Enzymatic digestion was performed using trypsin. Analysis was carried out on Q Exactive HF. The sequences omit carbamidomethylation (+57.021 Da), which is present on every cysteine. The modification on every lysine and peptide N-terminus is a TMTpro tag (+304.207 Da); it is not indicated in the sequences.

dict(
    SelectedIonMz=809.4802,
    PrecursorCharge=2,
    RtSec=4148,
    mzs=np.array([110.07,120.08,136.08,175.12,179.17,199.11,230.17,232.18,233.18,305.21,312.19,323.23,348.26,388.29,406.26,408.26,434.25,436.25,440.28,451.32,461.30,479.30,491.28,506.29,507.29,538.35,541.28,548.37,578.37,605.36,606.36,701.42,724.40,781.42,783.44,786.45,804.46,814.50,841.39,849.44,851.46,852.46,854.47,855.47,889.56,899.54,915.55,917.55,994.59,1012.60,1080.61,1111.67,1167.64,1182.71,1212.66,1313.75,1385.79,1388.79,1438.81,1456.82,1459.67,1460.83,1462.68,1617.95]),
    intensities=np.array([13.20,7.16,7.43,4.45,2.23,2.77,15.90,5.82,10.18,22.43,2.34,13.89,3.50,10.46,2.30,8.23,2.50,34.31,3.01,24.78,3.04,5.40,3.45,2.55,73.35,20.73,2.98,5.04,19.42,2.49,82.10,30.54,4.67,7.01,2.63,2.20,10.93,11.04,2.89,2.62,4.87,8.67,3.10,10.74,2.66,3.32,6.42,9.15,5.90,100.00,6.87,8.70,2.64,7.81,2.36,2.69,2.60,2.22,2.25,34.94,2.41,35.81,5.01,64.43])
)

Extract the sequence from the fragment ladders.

The uncharged mass of the precursor at m/z 809.4802 (2+) is 1616.946 Da.

y ladder, starting at 19.018 for water plus a proton, read from the C-terminus:
y1 451.32: +432.30 = K(+304.21)
y2 538.35: +87.03 = S
y3 701.42: +163.07 = Y
y4 814.50: +113.08 = L/I
y5 915.55: +101.05 = T
y6 1012.60: +97.05 = P
y7 1111.67: +99.07 = V
y8 1182.71: +71.04 = A
Intact peptide (MH+) less the final y ion: 435.24 = M with the terminal +304.21

b ladder, read from the N-terminal end, beginning with a proton (1.007):
b1 436.25: +435.24 = M with the terminal +304.21
b2 507.29: +71.04 = A
b3 606.36: +99.07 = V
b5 804.46: +198.10 = perhaps P + T (order unknown)
b6 917.55: +113.09 = L/I
b7 1080.61: +163.06 = Y
b8 1167.64: +87.03 = S
Final b -> MH+ less water: 432.30 = K(+304.21)

Calculated mass 1616.946 Da; matched peptide MAVPTIYSK. Note that the steps do not separate L from I.

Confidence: 99%
Fragment matches: 1012.60 [y6] | 606.36 [b3] | 507.29 [b2] | 1617.95 [parent] | 436.25 [b1] | 701.42 [y3] | 451.32 [y1] | 305.21 [cleaved tag] | 538.35 [y2] | 578.37 [a3] | 814.50 [y4] | 804.46 [b5] | 917.55 [b6] | 1111.67 [y7] | 408.26 [a1] | 1182.71 [y8] | 136.08 [imm. Y] | 1080.61 [b7] | 915.55 [y5] | 994.59 [y6-H2O] | 479.30 [a2] | 899.54 [b6-H2O] | 199.11 [int PT] | 889.56 [a6] | 1167.64 [b8] | 312.19 [int PTI] | 786.45 [b5-H2O]